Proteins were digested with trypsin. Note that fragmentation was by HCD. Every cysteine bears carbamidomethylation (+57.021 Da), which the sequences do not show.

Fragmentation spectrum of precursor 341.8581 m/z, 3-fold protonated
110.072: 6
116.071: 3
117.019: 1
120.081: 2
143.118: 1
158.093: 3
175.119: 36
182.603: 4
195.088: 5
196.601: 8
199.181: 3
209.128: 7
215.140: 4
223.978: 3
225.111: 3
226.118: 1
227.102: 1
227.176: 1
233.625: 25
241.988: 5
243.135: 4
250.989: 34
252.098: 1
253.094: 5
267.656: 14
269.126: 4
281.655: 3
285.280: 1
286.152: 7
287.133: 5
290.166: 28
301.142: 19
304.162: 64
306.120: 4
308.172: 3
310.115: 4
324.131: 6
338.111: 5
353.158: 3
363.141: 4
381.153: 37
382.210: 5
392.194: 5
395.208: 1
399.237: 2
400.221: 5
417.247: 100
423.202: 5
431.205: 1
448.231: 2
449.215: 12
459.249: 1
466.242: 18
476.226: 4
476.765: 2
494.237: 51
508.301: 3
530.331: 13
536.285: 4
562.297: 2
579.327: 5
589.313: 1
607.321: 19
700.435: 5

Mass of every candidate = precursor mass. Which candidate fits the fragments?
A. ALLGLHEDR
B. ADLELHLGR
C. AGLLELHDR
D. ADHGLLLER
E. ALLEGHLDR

It is D, ADHGLLLER.

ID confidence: 99%
Peaks accounted for: immonium H = 110.072 | y1-NH3 = 158.093 | y1 = 175.119 | int HG = 195.088 | int LL-CO = 199.181 | y3 2+ = 209.128 | int LE-CO = 215.140 | int LL = 227.176 | int LE = 243.135 | int DH = 253.094 | y2-H2O = 286.152 | y2-NH3 = 287.133 | y2 = 304.162 | b3-H2O = 306.120 | int HGL = 308.172 | int DHG = 310.115 | b3 = 324.131 | a4 = 353.158 | b4-H2O = 363.141 | b4 = 381.153 | y3-H2O = 399.237 | y3-NH3 = 400.221 | y3 = 417.247 | int DHGL = 423.202 | a5 = 466.242 | b5-H2O = 476.226 | y8 2+ = 476.765 | b5 = 494.237 | y4 = 530.331 | a6 = 579.327 | b6-H2O = 589.313 | b6 = 607.321 | y6 = 700.435